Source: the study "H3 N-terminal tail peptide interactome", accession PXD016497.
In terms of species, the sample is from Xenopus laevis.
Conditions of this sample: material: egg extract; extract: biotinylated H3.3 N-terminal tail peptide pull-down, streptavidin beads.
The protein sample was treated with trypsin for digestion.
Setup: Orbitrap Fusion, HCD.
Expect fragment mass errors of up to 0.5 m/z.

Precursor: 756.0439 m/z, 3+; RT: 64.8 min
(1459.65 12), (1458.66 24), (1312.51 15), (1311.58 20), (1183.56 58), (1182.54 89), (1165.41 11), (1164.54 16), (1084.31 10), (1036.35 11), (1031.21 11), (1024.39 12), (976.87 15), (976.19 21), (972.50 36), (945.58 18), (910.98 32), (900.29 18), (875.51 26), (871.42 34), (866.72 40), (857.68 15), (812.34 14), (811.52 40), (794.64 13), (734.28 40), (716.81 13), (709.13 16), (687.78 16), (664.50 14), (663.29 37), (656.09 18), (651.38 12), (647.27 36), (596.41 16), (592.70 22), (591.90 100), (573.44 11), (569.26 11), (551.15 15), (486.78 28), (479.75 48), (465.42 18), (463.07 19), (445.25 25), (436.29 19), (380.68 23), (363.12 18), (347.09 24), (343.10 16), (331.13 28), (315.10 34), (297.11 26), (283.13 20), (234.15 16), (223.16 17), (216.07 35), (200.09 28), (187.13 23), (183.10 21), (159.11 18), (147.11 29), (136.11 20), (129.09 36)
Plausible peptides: {"VSQMAQYFEPLTHASIGTASK": "99%"}
Mods: none | Precursor mass error: -0.0 ppm | Matched intensity: 58% | Bonds covered: 15 of 20 | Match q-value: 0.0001 | Observed mass: 2265.110 Da
Fragment ions:
147.11: y1
234.15: y2
463.07: y5
663.29: y7
734.28: y8
871.42: y9
436.29: y9^2+
972.50: y10
486.78: y10^2+
1182.54: y12
591.90: y12^2+
1311.58: y13
1458.66: y14
811.52: y15^2+
875.51: y16^2+
910.98: y17^2+
976.87: y18^2+
651.38: y18^3+
187.13: b2
315.10: b3
129.09: y1-H2O
445.25: y5-H2O
297.11: b3-H2O
159.11: a2
1084.31: b9 or y20^2+
1164.54: y12-H2O or b10-NH3
136.11: immonium Y
1183.56: y12 13C
1312.51: y13 13C
1459.65: y14 13C